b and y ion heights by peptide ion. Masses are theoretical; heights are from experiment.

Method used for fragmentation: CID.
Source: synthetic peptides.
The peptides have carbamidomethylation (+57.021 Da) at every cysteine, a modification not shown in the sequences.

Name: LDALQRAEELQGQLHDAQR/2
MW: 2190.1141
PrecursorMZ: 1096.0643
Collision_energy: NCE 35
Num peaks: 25
374.215 120 y3
489.242 20 y4
626.300 20 y5
697.399 10 b6
739.385 20 y6
825.919 20 y14 2+
897.479 50 b8
909.461 20 b16 2+
924.465 40 y8
944.979 10 b17 2+
982.009 999 y17 2+
1009.008 10 b18 2+
1026.521 60 b9
1039.522 10 y18 2+
1052.523 30 y9
1165.607 80 y10
1267.664 30 b11
1294.650 50 y11
1324.686 10 b12
1423.692 20 y12
1452.744 20 b13
1494.729 30 y13
1565.828 20 b14
1702.887 20 b15
1817.914 150 b16

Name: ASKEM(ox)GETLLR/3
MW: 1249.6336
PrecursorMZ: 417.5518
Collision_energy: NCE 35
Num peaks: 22
159.076 135 b2
175.119 96 y1
201.147 38 y3 2+
251.671 115 y4 2+
282.128 77 b5 2+
287.171 19 b3
288.203 288 y2
310.639 38 b6 2+
344.703 38 y6 2+
375.160 596 b7 2+
401.287 365 y3
425.684 58 b8 2+
482.226 115 b9 2+
502.335 999 y4
538.768 250 b10 2+
546.790 577 y9 2+
563.249 115 b5
590.306 538 y10 2+
620.271 19 b6
631.377 38 y5
688.399 58 y6
749.313 58 b7

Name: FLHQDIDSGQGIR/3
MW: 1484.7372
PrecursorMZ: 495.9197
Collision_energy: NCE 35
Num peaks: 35
175.119 120 y1
199.613 70 b3 2+
237.145 80 y4 2+
261.160 50 b2
263.642 10 b4 2+
265.656 60 y5 2+
288.203 80 y2
309.172 310 y6 2+
321.156 90 b5 2+
345.224 999 y3
366.685 230 y7 2+
377.698 440 b6 2+
398.219 50 b3
423.227 50 y8 2+
435.211 979 b7 2+
473.283 500 y4
478.727 509 b8 2+
480.741 50 y9 2+
507.238 180 b9 2+
526.277 30 b4
530.305 529 y5
544.770 30 y10 2+
571.267 400 b10 2+
599.778 80 b11 2+
613.300 50 y11 2+
617.337 579 y6
641.304 240 b5
656.320 120 b12 2+
669.842 20 y12 2+
732.363 639 y7
754.388 330 b6
845.448 20 y8
869.415 240 b7
956.447 40 b8
1013.469 20 b9

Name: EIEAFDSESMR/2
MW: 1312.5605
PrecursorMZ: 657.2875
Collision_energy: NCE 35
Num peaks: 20
243.134 60 b2
306.159 120 y2
372.177 60 b3
393.191 230 y3
443.214 70 b4
471.703 20 y8 2+
522.234 140 y4
536.224 190 y9 2+
590.282 150 b5
592.766 30 y10 2+
609.266 320 y5
705.309 70 b6
724.293 999 y6
792.341 40 b7
871.361 729 y7
921.384 60 b8
942.399 360 y8
1008.416 60 b9
1071.441 310 y9
1139.456 70 b10

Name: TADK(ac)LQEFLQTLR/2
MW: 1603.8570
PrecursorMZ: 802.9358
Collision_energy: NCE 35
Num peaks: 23
288.203 130 y2
389.251 509 y3
458.225 150 b4
517.309 689 y4
517.785 100 y8 2+
544.785 10 b9 2+
571.309 360 b5
630.393 480 y5
659.380 100 y10 2+
699.367 200 b6
716.893 250 y11 2+
752.412 10 y12 2+
777.462 559 y6
828.410 210 b7
906.504 599 y7
975.478 260 b8
1034.563 999 y8
1088.562 420 b9
1147.647 390 y9
1216.621 380 b10
1317.668 180 b11
1430.753 110 b12
1432.779 20 y11

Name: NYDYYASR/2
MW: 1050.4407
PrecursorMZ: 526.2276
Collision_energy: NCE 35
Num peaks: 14
175.119 10 y1
262.151 40 y2
278.114 350 b2
333.188 110 y3
393.140 100 b3
469.206 100 y7 2+
496.251 200 y4
556.204 80 b4
659.315 220 y5
719.267 50 b5
774.342 999 y6
790.304 20 b6
877.336 20 b7
937.405 40 y7

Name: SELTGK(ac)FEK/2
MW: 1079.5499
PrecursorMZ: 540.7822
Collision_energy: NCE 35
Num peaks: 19
217.082 450 b2
276.155 60 y2
325.679 10 y5 2+
330.166 240 b3
376.203 20 y6 2+
403.208 40 b7 2+
423.224 240 y3
431.214 390 b4
432.745 340 y7 2+
467.729 40 b8 2+
488.235 60 b5
497.266 60 y8 2+
593.329 80 y4
650.351 729 y5
658.341 80 b6
751.398 999 y6
805.409 50 b7
864.483 849 y7
934.452 190 b8

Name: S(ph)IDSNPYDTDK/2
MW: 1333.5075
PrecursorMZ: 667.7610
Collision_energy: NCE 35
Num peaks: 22
262.140 30 y2
281.090 110 b2
321.142 50 y5 2+
363.187 140 y3
369.669 180 y6 2+
396.117 180 b3
470.206 30 y8 2+
478.214 210 y4
483.149 200 b4
527.720 110 y9 2+
584.262 60 y10 2+
597.192 200 b5
641.278 270 y5
694.244 20 b6
738.330 999 y6
852.373 170 y7
857.308 40 b7
939.405 200 y8
972.335 90 b8
1054.432 260 y9
1073.382 30 b9
1188.409 40 b10

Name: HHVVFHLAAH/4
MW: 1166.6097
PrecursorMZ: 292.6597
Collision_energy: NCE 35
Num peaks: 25
138.066 90 b2 2+
156.077 250 y1
187.600 20 b3 2+
206.121 380 y4 2+
227.114 110 y2
237.135 60 b4 2+
253.135 310 b6 3+
265.482 60 y7 3+
275.125 999 b2
298.151 240 y3
310.669 20 b5 2+
314.508 70 b8 3+
338.187 20 b9 3+
344.191 140 y9 3+
348.185 689 y6 2+
374.194 100 b3
379.198 400 b6 2+
397.719 380 y7 2+
411.235 180 y4
435.740 30 b7 2+
447.253 110 y8 2+
471.259 30 b8 2+
473.262 40 b4
548.294 30 y5
620.330 20 b5

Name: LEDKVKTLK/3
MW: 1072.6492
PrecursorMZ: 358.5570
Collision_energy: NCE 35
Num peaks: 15
130.602 30 y2 2+
147.113 40 y1
243.134 160 b2
245.173 20 y4 2+
260.197 10 y2
294.708 20 y5 2+
358.755 10 y6 2+
361.245 20 y3
407.737 110 b7 2+
416.269 999 y7 2+
464.279 70 b8 2+
480.790 759 y8 2+
486.256 20 b4
489.340 40 y4
588.408 40 y5